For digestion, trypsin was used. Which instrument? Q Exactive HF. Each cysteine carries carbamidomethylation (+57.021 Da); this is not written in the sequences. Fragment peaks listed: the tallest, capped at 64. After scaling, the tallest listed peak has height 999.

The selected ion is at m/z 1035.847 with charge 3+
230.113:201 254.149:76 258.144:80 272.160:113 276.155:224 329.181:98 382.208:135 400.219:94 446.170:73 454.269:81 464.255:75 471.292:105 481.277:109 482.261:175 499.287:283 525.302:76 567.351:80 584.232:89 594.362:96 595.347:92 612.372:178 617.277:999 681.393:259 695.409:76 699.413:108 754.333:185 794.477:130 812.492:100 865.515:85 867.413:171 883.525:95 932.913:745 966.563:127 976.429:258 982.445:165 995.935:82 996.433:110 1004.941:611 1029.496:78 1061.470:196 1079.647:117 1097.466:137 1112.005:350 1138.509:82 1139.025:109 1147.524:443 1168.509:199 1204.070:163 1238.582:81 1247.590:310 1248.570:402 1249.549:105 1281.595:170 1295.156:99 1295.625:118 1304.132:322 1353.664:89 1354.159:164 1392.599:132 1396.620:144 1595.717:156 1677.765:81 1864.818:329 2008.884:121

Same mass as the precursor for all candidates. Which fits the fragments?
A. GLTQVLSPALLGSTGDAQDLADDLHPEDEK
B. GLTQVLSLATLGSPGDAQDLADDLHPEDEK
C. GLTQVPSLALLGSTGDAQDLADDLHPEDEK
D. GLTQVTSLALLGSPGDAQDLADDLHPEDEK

Pick B, GLTQVLSLATLGSPGDAQDLADDLHPEDEK.

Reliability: near certain
Marked peaks: 230.113 = int. TQ | 254.149 = b3-H2O | 258.144 = y2-H2O | 272.160 = b3 | 276.155 = y2 | 329.181 = int. TQV | 382.208 = b4-H2O | 400.219 = b4 | 471.292 = a5 | 481.277 = b5-H2O | 482.261 = b5-NH3 | 499.287 = b5 | 584.232 = int. PGDAQD | 594.362 = b6-H2O | 595.347 = b6-NH3 | 612.372 = b6 | 617.277 = y5 | 681.393 = b7-H2O | 754.333 = y6 | 794.477 = b8-H2O | 812.492 = b8 | 865.515 = b9-H2O | 867.413 = y7 | 883.525 = b9 | 932.913 = y17++ | 966.563 = b10-H2O | 976.429 = y18++ | 982.445 = y8 | 995.935 = y19-H2O++ | 996.433 = y19-NH3++ | 1004.941 = y19++ | 1079.647 = b11-H2O | 1097.466 = y9 | 1112.005 = y21++ | 1138.509 = y22-H2O++ | 1147.524 = y22++ | 1168.509 = y10 | 1204.070 = y23++ | 1238.582 = y24-H2O++ | 1247.590 = y24++ | 1281.595 = y11 | 1304.132 = y25++ | 1353.664 = y26++ | 1354.159 = y26++ iso1 | 1396.620 = y12 | 1595.717 = y14 | 1864.818 = y17 | 2008.884 = y19